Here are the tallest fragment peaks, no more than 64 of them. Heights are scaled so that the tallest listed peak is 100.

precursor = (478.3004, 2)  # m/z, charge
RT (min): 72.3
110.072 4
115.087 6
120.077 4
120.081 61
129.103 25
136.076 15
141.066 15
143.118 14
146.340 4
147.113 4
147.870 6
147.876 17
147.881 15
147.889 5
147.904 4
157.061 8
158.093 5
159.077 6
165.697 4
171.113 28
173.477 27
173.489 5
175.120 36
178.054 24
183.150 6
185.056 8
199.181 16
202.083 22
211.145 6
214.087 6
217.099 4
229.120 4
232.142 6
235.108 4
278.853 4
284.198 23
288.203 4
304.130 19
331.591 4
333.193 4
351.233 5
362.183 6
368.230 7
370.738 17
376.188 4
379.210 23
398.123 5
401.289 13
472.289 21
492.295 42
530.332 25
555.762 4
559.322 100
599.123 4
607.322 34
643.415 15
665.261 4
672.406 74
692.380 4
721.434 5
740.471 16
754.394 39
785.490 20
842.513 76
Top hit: IGLLSSPLR
Chance of being right: 99%
Molecular formula: C43H78N12O12; Calculated mass: 954.5862 Da; Mass error: +0.0 ppm; Bond coverage: 7 of 8; Taxon: Nitratidesulfovibrio vulgaris; Measured neutral mass: 954.586 Da
Peak assignments:
- 559.322: y5
- 842.513: y8
- 672.406: y6
- 175.120: y1
- 171.113: b2
- 284.198: b3
- 472.289: y4
- 785.490: y7
- 143.118: a2
- 368.230: y3-NH3
- 158.093: y1-NH3
- 288.203: y2

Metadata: Species: Nitratidesulfovibrio vulgaris str. Hildenborough. Sample details: strain: Hildenborough DSM 644; material: whole cell pellet; treatment: no sulfamethoxazole; dose: 0 µM; medium: hydrogen, acetate, sulfate; time: day 31, late stationary phase; extract: tryptic digest of crude extract. Digestion enzyme: trypsin. Acquisition details: instrument Orbitrap Fusion, fragmentation HCD.